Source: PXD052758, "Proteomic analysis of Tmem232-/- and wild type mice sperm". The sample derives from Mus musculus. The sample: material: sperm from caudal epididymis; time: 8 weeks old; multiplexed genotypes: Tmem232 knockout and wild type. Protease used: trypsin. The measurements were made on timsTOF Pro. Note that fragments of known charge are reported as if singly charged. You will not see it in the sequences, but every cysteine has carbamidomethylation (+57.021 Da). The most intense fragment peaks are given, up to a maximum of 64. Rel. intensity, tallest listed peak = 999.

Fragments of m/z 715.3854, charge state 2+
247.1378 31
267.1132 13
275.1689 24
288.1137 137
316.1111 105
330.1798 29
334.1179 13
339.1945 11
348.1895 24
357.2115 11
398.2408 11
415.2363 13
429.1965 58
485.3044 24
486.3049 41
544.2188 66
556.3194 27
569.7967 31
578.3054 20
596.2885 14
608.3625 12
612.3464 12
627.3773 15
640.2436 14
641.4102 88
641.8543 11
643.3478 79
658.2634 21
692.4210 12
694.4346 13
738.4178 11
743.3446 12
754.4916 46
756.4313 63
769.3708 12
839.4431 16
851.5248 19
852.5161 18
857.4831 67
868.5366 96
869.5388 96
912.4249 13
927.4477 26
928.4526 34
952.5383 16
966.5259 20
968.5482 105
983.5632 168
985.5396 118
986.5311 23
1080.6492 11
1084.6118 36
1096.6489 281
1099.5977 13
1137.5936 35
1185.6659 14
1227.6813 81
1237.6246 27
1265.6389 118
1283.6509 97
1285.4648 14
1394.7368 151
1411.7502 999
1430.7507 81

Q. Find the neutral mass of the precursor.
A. Multiplying (m/z − 1.00728) by 2 gives a neutral mass of 1428.756 Da.

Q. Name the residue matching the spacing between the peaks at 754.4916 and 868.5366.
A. The gap equals 114.0450 and corresponds to asparagine (N), which has a residue mass of 114.0429.

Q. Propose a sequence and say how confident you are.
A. WM[+15.9949]LDNLRPIQK
Assignment confidence: fairly confident
Other candidates: W[+15.9949]MLDNLRPIQK - doubtful

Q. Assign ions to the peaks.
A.
- 275.1689: y(2)
- 316.1111: b(2)-H2O
- 334.1179: b(2)
- 429.1965: b(3)-H2O
- 485.3044: y(4)
- 544.2188: b(4)-H2O
- 569.7967: b(9)-NH3++
- 578.3054: b(9)++
- 641.4102: y(5)
- 658.2634: b(5)-H2O
- 754.4916: y(6)
- 851.5248: y(7)-NH3
- 868.5366: y(7)
- 869.5388: y(7) M+1
- 927.4477: b(7)-H2O
- 966.5259: y(8)-NH3
- 983.5632: y(8)
- 1096.6489: y(9)
- 1137.5936: b(9)-H2O
- 1265.6389: b(10)-H2O
- 1283.6509: b(10)